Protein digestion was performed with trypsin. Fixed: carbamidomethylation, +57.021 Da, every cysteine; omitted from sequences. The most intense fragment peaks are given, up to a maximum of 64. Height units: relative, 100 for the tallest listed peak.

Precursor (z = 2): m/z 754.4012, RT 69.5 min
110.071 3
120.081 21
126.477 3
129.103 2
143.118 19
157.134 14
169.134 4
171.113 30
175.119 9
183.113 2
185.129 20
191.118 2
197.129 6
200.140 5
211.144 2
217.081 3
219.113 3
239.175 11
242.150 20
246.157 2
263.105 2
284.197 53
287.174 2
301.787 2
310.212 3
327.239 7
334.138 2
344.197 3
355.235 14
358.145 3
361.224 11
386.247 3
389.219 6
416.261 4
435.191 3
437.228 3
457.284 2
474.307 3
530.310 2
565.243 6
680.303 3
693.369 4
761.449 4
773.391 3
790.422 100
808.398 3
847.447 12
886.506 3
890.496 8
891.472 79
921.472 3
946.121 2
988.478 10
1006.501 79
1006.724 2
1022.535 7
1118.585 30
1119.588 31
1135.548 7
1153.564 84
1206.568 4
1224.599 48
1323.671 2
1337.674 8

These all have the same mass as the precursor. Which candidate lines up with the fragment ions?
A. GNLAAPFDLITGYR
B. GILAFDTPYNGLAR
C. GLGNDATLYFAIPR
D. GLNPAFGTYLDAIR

(B)

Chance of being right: 99%
Interpreted peaks: 120.081 (imm(F)), 143.118 (a2), 157.134 (LA-CO internal), 171.113 (b2), 175.119 (y1), 185.129 (LA internal), 191.118 (AF-CO internal), 217.081 (DT internal), 219.113 (AF internal), 242.150 (GLA internal), 246.157 (y2), 263.105 (FD internal), 284.197 (b3), 327.239 (a4), 334.138 (AFD internal), 355.235 (b4), 416.261 (y4), 435.191 (AFDT internal), 437.228 (y8-H2O^2+), 530.310 (y5), 693.369 (y6), 773.391 (y7-NH3), 790.422 (y7), 891.472 (y8), 988.478 (y9-H2O), 1006.501 (y9), 1135.548 (y10-H2O), 1153.564 (y10), 1224.599 (y11), 1337.674 (y12)